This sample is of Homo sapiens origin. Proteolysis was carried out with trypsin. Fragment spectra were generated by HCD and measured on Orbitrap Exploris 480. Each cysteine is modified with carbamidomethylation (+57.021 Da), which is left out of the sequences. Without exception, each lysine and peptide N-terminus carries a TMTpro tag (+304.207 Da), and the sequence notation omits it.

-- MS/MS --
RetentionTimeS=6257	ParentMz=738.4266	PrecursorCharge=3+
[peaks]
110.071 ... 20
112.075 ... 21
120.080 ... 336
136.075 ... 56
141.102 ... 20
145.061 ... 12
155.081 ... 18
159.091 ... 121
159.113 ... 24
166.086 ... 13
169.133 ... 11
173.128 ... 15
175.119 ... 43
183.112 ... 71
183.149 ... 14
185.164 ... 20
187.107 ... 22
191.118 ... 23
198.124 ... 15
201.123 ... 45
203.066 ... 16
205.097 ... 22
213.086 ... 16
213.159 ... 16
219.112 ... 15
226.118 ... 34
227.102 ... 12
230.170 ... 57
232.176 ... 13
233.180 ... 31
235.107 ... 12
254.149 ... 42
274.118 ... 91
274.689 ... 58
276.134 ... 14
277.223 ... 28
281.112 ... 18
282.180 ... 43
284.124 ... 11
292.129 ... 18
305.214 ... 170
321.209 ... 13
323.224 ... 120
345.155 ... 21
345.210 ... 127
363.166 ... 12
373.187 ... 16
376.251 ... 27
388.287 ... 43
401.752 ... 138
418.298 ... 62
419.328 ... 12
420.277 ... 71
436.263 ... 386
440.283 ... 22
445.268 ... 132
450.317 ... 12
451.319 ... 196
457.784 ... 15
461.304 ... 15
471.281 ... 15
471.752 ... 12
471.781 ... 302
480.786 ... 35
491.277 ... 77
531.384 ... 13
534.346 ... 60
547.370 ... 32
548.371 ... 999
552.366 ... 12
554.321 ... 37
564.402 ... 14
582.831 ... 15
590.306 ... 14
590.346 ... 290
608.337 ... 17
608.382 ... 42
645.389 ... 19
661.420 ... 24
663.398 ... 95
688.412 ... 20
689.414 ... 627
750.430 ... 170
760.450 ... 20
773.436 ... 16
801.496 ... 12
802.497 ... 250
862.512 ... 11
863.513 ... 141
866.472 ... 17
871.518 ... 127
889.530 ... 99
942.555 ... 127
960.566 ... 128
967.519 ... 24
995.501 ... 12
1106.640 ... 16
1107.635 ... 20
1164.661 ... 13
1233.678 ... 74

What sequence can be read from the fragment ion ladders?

The precursor sits at m/z 738.4266 with charge 3+, so the neutral mass is 2212.258 Da.

The y series goes from the C-terminus, and its starting value is water plus a proton (19.018):
y1 451.319: +432.301 = K(+304.21)
y2 548.371: +97.052 = P
y3 663.398: +115.027 = D
y4 750.430: +87.032 = S
y5 863.513: +113.083 = L/I
y? 1106.640: +243.127 = a gap that fits R + S (order open)
Gap between the last y ion and the whole peptide (MH+): 1106.63 = residues left unassigned

b ladder from the N-terminus, baseline proton = 1.007:
b1 376.251: +375.244 = A with the terminal +304.21
b2 491.277: +115.026 = D
b3 590.346: +99.069 = V
b4 689.414: +99.068 = V
b5 802.497: +113.083 = L/I
b6 889.530: +87.033 = S
b7 960.566: +71.036 = A
b8 1107.635: +147.069 = F
b9 1164.661: +57.026 = G

The complement of y 863.513 lies 186.10 from b 1164.661: a gap that fits W, or S + V (order open)

Together the steps give ADVVLSAFG<gap 186.10>LSDPK, with each open stretch written as its mass. L = Leu or Ile.

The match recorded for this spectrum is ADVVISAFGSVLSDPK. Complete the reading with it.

186.10: SV, 186.100 by calculation
Whole peptide: calculated 2212.260 Da, measured 2212.258.

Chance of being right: 99%
Interpreted peaks:
m/z 120.08: immonium F
m/z 145.06: int. GS
m/z 159.11: int. SV-CO
m/z 173.13: int. IS-CO
m/z 183.11: int. IS-H2O
m/z 185.16: int. VI-CO
m/z 187.11: int. SV
m/z 191.12: int. AF-CO
m/z 201.12: int. IS
m/z 203.07: int. SD
m/z 205.10: int. FG
m/z 213.09: int. DP
m/z 213.16: int. VI
m/z 219.11: int. AF
m/z 274.12: int. FGS-H2O
m/z 274.69: y2++
m/z 276.13: int. AFG
m/z 292.13: int. FGS
m/z 305.21: tag ion
m/z 363.17: int. SAFG
m/z 376.25: b1
m/z 451.32: y1
m/z 491.28: b2
m/z 548.37: y2
m/z 590.35: b3
m/z 645.39: y3-H2O
m/z 661.42: a4
m/z 663.40: y3
m/z 689.41: b4
m/z 750.43: y4
m/z 802.50: b5
m/z 863.51: y5
m/z 871.52: b6-H2O
m/z 889.53: b6
m/z 942.56: b7-H2O
m/z 960.57: b7
m/z 1106.64: y8
m/z 1107.64: b8
m/z 1164.66: b9
m/z 1233.68: b10-H2O